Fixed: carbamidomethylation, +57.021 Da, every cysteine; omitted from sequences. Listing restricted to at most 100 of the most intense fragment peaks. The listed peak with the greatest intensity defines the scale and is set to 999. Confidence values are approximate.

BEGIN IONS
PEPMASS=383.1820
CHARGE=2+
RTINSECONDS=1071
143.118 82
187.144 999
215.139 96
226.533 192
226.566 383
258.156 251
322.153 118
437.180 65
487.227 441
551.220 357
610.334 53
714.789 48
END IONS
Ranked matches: no confident match
Precursor neutral mass: 764.349 Da

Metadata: The digestion used trypsin. The instrument in this experiment was Orbitrap Exploris 480.